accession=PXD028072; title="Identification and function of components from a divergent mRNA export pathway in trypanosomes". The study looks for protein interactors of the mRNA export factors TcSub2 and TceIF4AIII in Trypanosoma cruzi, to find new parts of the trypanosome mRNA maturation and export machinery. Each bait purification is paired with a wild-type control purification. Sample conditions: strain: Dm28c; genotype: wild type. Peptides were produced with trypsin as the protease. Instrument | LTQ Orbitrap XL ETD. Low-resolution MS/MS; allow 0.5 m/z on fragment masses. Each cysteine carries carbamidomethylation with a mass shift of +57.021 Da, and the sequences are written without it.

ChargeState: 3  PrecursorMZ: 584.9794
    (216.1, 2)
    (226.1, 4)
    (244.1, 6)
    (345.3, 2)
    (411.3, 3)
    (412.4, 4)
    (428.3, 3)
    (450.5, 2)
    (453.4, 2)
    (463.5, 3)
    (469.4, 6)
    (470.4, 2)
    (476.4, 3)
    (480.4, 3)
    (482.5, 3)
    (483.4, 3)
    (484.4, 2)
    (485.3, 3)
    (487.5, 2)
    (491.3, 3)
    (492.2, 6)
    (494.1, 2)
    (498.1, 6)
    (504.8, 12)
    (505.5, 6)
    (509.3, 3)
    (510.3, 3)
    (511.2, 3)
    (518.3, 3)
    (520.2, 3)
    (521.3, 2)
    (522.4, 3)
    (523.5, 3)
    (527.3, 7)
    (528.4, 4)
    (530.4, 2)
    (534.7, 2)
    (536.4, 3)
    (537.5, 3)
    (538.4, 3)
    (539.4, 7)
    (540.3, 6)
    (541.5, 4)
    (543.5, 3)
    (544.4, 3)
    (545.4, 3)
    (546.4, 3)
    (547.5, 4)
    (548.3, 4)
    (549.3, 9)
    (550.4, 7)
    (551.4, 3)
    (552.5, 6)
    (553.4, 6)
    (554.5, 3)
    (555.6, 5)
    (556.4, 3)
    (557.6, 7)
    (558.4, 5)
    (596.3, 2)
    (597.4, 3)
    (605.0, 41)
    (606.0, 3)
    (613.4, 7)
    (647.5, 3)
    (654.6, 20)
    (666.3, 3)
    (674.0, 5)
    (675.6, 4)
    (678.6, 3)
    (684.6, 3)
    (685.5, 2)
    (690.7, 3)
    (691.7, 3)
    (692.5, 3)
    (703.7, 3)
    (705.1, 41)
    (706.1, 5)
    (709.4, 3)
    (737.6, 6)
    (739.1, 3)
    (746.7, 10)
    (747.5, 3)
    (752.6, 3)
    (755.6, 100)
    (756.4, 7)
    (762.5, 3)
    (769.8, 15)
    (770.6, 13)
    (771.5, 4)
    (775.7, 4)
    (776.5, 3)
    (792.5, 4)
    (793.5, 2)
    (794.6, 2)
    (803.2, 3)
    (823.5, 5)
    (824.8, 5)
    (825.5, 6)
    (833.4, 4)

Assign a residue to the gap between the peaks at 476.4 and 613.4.
The gap comes to 137.0. The residue that fits is histidine (H), residue mass 137.1.

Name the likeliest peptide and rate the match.
NETTVSIANPLHSTLR
Certainty: near certain
Other contenders: none in contention

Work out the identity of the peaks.
755.6 = y14²⁺, 705.1 = y13²⁺, 605.0 = y11²⁺, 654.6 = y12²⁺, 504.8 = y9²⁺, 746.7 = y14-H2O²⁺, 613.4 = y5, 244.1 = b2, 823.5 = y7, 545.4 = b5, 476.4 = y4

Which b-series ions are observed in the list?
b2 and b5.

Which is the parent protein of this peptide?
C2 domain-containing protein (TCDM_02908, V5BQ87), residues 48 to 63.